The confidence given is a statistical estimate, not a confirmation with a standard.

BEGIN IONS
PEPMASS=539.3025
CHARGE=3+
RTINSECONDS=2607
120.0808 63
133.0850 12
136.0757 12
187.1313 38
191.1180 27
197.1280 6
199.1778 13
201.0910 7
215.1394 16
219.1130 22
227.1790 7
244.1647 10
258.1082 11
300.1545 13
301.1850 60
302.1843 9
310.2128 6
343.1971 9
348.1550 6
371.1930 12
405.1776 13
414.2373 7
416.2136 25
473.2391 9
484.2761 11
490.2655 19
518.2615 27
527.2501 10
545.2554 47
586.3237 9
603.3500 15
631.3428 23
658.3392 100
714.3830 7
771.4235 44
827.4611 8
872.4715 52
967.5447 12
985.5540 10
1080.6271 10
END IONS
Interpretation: FAEGILLTLIEDGPK
How sure: 99%
Error: -0.7 ppm | Intensity explained: 82% | Backbone bonds with an ion: 12 of 14 | Neutral mass: 1614.886 Da | Order not fixed by the main ion series: F1-A2, P14-K15
Explained peaks: 244.1647 [y2] | 301.1850 [y3] | 416.2136 [y4] | 545.2554 [y5] | 658.3392 [y6] | 771.4235 [y7] | 872.4715 [y8] | 985.5540 [y9] | 219.1130 [b2] | 348.1550 [b3] | 405.1776 [b4] | 518.2615 [b5] | 631.3428 [b6] | 527.2501 [y5-H2O] | 967.5447 [y9-H2O] | 484.2761 [y9-H2O^2] | 1080.6271 [y10-H2O] | 827.4611 [b8-H2O] | 191.1180 [a2] | 490.2655 [a5] | 603.3500 [a6] | 197.1280 [int. LT-H2O] | 215.1394 [int. LT] | 258.1082 [int. AEG] | 300.1545 [int. EGI] | 371.1930 [int. AEGI] | 120.0808 [immonium F]

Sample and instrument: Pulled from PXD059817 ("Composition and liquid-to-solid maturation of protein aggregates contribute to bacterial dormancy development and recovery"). Organism: Escherichia coli. Sample conditions: material: cells; extract: insoluble protein aggregates (detergent-washed pellet). Proteins were subjected to digestion with trypsin. Spectra were acquired on Q Exactive HF.